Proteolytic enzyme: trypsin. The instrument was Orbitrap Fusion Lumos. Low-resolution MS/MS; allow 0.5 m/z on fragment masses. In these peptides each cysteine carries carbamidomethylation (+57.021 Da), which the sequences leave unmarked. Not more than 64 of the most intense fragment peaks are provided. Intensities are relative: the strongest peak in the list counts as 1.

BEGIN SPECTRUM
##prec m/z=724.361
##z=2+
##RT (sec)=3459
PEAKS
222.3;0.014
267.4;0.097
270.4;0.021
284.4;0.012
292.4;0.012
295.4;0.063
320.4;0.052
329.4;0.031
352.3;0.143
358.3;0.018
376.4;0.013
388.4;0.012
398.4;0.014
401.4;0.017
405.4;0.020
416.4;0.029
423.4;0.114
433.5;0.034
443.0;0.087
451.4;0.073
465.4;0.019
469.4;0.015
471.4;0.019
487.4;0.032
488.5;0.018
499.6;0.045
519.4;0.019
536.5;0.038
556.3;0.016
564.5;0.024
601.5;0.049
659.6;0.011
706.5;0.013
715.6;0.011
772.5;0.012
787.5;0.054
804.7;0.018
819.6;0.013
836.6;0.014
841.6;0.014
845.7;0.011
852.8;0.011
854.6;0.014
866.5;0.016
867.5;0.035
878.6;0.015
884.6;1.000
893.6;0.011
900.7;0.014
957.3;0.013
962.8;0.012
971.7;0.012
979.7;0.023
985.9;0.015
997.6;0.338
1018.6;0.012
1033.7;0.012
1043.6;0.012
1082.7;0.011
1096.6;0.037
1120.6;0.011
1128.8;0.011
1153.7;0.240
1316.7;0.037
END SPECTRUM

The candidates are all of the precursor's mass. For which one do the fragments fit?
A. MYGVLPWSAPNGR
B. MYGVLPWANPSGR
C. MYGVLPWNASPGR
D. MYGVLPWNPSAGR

Choice C (MYGVLPWNASPGR). b and y ions matched in the spectrum: 13 for A, 14 for B, 16 for C and 14 for D.

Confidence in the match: secure, 99%
Ion assignments: 267.4 = a2, 295.4 = b2, 329.4 = y3, 352.3 = b3, 416.4 = y4, 423.4 = a4, 433.5 = b4-H2O, 443.0 = y8(2+), 451.4 = b4, 487.4 = y5, 499.6 = y9(2+), 536.5 = a5, 564.5 = b5, 601.5 = y6, 787.5 = y7, 867.5 = y8-NH3, 884.6 = y8, 979.7 = y9-H2O, 997.6 = y9, 1096.6 = y10, 1153.7 = y11, 1316.7 = y12